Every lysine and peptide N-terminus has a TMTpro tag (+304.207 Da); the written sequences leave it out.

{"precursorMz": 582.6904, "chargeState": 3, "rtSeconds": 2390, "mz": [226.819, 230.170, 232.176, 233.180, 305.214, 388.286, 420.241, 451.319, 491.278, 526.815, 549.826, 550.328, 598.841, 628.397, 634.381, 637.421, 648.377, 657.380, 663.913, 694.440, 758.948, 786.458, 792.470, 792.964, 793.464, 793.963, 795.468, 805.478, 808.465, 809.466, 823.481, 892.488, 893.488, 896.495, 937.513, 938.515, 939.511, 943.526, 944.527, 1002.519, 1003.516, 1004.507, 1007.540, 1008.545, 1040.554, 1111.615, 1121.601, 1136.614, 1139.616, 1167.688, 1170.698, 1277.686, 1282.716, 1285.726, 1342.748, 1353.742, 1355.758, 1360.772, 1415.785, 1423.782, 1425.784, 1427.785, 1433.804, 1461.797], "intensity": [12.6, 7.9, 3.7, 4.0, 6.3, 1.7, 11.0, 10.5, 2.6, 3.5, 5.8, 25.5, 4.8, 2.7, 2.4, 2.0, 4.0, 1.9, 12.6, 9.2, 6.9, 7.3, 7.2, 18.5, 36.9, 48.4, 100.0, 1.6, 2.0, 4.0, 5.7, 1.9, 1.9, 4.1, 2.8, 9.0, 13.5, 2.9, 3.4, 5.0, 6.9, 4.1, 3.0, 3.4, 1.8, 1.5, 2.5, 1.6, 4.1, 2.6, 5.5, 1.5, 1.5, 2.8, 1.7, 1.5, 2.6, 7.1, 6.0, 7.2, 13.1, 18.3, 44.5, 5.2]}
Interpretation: DAKEGSVK (prob. 0.90)
Modifications: only the fixed ones
Formula: C58[13C]21H135N13[15N]6O23
Monoisotopic mass: 1745.0505 Da
Explained intensity: 13%
Cleavages seen: 7 of 7
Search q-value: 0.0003
Precursor neutral mass: 1745.049 Da
Order not fixed by the main ion series: none
Ions assigned: 451.319 (y1), 637.421 (y3), 694.440 (y4), 823.481 (y5), 628.397 (y6++), 663.913 (y7++), 420.241 (b1), 491.278 (b2), 526.815 (b4++), 598.841 (b6++), 648.377 (b7++), 805.478 (y5-H2O), 305.214 (intact tag)

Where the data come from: Cleaved with trypsin. The instrument used was Orbitrap Fusion Lumos.